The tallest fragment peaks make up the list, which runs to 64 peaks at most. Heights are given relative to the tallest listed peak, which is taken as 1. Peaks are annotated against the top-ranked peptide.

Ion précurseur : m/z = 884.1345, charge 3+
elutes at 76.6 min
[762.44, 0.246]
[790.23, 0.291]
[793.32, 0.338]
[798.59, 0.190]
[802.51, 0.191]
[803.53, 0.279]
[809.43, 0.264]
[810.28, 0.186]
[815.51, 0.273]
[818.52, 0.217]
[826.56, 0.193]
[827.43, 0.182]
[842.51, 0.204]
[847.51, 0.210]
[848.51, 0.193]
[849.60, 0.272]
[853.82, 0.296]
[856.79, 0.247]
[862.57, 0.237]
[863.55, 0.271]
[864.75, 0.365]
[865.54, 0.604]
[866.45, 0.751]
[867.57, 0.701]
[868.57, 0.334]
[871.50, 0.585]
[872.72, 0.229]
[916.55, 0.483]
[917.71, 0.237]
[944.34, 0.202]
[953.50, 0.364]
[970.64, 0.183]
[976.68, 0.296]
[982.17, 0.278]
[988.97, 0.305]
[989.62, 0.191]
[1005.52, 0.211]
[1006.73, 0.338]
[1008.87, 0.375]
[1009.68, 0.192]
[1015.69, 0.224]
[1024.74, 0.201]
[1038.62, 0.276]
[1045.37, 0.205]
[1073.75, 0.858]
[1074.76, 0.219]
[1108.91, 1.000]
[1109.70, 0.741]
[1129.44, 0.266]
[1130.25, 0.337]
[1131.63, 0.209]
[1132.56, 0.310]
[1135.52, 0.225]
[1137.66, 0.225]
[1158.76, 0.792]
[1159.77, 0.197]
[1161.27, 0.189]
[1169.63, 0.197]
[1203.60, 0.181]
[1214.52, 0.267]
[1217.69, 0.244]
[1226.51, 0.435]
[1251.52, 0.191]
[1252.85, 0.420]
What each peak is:
803.53 y7
916.55 y8
1015.69 y9
1226.51 y21^2+
818.52 b14^2+
988.97 b17^2+
1252.85 b22^2+
1169.63 y20^2+ or b10-18
Assignment: AKIEDM[+15.9949]IKEIESMTVLELSDLVK
How sure: 0.50
Competing matches: AKIEDMIKEIESM[+15.9949]TVLELSDLVK - 0.50
Observed mass: 2649.382 Da

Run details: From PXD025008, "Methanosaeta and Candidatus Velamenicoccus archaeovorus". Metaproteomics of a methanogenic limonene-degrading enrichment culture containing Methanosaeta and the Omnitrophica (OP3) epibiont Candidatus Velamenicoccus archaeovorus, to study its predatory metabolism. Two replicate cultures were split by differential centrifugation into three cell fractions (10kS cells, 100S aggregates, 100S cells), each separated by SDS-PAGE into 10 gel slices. Experimental condition: run type: fraction series; organism: Methanosaeta and Candidatus Velamenicoccus archaeovorus (enrichment culture); material: cells; medium: methanogenic medium with limonene as carbon source; extract: 10 000 S pellet (10kS cells); fraction: gel slice 10. Proteins were digested with trypsin. Note that the data were acquired on LTQ Orbitrap Velos with CID fragmentation. Fragment masses are of low resolution, good to about 0.5 m/z.